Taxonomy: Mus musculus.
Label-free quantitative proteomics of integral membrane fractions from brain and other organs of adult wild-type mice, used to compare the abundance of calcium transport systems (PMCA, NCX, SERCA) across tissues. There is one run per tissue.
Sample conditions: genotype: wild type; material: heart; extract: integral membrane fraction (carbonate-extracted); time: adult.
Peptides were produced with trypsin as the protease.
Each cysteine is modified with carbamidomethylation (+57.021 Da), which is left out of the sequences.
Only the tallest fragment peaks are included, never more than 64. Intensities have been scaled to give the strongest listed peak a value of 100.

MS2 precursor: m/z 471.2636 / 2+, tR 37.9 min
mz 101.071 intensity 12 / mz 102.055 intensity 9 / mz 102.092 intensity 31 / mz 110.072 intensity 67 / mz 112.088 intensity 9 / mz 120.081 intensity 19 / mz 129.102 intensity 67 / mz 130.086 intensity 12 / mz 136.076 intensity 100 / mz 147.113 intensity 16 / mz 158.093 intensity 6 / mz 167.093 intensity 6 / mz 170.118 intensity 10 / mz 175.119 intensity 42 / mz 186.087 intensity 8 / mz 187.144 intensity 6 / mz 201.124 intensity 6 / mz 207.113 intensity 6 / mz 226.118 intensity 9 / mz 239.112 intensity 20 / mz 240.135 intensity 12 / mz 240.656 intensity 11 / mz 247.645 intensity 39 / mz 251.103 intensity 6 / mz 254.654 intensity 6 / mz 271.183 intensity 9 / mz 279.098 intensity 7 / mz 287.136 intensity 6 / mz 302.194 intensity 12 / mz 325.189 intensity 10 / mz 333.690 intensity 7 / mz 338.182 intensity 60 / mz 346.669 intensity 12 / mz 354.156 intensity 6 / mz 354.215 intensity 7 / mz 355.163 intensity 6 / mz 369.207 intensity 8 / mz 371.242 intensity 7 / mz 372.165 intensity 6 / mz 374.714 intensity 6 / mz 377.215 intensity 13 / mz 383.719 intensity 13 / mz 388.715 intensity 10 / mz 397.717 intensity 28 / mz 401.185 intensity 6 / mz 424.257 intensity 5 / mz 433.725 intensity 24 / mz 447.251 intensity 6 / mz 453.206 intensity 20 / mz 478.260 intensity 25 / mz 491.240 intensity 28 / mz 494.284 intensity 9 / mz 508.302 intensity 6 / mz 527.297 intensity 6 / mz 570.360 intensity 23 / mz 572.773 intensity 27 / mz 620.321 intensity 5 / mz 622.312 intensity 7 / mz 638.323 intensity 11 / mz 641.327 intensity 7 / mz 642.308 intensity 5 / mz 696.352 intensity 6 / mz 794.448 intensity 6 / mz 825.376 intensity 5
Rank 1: FSHPQVVK
Probability: 98%
Modifications: none
Formula: C44H68N12O11
Backbone bonds with an ion: 5 of 7
Protein's organism: Mus musculus
Stretches of unproven order: P4-V6
Fragment ions:
- y1, 147.113
- y5, 570.360
- y6^2, 354.215
- y7, 794.448
- b3, 372.165
- b6, 696.352
- y1-18, 129.102
- y1-17, 130.086
- b3-18, 354.156
- a2, 207.113
- Q immonium, 101.071
- H immonium, 110.072
- F immonium, 120.081